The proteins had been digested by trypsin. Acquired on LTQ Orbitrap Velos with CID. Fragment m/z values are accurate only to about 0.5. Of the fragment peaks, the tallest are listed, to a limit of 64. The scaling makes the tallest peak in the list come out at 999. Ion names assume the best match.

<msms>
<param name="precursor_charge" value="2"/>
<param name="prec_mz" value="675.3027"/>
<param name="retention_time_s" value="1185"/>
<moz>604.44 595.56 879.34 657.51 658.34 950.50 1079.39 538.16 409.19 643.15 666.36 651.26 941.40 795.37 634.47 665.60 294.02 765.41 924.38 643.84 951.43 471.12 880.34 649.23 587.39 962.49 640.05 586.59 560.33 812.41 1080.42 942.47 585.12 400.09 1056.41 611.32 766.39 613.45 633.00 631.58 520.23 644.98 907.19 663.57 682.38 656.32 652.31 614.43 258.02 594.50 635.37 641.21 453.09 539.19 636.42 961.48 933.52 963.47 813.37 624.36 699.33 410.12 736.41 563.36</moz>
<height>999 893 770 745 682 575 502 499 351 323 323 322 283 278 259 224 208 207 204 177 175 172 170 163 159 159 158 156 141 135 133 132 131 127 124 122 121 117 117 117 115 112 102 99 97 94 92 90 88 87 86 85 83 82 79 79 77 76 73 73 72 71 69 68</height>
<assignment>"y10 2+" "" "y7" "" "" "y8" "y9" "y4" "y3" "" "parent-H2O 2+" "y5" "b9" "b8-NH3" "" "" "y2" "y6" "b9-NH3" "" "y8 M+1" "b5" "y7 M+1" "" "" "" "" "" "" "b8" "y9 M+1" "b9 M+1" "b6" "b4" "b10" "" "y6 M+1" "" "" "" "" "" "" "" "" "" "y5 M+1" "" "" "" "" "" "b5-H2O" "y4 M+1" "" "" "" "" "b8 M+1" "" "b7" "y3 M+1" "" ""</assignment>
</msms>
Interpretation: AAQEANNLEDM(+15.99)K
Reliability: 0.99
Mods: oxidation on M11
Calculated monoisotopic mass: 1348.5929 Da
Backbone bonds with an ion: 9 of 11
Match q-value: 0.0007
Neutral mass: 1348.591 Da
Order taken from the database: M11-K12